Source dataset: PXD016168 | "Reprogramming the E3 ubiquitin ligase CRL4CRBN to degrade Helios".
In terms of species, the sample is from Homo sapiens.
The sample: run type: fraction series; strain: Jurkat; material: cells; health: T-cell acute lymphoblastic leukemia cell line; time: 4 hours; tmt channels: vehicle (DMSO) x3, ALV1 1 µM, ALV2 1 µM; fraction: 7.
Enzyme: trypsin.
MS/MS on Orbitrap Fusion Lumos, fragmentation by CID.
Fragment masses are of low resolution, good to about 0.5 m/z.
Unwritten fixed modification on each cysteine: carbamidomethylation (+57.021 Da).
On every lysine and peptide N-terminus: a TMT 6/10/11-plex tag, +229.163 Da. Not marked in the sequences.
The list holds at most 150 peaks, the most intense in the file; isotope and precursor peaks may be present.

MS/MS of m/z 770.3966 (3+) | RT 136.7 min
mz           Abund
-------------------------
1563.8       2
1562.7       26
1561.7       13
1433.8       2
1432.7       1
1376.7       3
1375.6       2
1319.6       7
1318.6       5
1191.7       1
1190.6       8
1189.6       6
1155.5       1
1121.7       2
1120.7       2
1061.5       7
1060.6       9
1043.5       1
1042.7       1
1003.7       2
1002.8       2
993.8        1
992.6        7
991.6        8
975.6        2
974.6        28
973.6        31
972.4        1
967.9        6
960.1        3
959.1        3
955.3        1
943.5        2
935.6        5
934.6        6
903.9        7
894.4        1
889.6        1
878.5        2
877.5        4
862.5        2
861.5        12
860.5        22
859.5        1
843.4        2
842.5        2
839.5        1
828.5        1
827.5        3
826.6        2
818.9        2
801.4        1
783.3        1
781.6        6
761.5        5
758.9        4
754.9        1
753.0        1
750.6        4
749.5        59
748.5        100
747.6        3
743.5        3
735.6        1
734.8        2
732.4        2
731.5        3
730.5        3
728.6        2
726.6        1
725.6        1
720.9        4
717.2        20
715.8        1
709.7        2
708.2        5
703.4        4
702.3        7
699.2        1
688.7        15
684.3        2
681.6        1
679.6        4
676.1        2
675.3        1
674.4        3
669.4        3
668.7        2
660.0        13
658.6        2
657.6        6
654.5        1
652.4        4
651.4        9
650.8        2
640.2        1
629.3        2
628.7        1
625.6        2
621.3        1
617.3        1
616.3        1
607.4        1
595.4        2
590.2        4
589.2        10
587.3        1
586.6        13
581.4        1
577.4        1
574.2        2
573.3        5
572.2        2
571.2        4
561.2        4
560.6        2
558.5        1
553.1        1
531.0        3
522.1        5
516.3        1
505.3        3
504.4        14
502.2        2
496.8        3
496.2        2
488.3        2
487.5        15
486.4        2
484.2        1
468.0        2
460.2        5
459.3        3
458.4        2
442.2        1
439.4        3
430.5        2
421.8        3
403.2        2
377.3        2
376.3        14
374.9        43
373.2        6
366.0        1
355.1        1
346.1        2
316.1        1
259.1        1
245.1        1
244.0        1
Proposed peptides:
1. PMDTSVLSEEGGEPFQK 99%
Mods: only the fixed ones; Chemical formula: C95[13C]8H163N21[15N]2O34S; Theoretical neutral mass: 2308.1663 Da; Precursor mass error: +0.7 ppm; Matched intensity: 58%; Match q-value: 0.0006; Protein's organism: Homo sapiens; Observed mass: 2308.168 Da
Peak labels: y4 = 748.5, y4 M+1 = 749.5, y4++ = 374.9, b7 = 973.6, b6 = 860.5, b12++ = 717.2, b11++ = 688.7, y1 = 376.3, y2 = 504.4, b13 = 1561.7, b10++ or y10-H2O++ = 660.0, b9-H2O++ = 586.6, b6 M+1 = 861.5, b8 = 1060.6, y3 = 651.4, y7 = 991.6, b8 M+1 = 1061.5, y10-NH3 = 1319.6, y6 = 934.6, b9 = 1189.6, b5 = 761.5, b10 = 1318.6, b3 = 573.3, y5 = 877.5, y3 M+1 = 652.4, b4 = 674.4, y2 M+1 = 505.3, y8 = 1120.7, y5 M+1 = 878.5, b6-H2O = 842.5, b9++ = 595.4, y1 M+1 = 377.3, b3 M+1 = 574.2, y8 M+1 = 1121.7, b4 M+1 = 675.3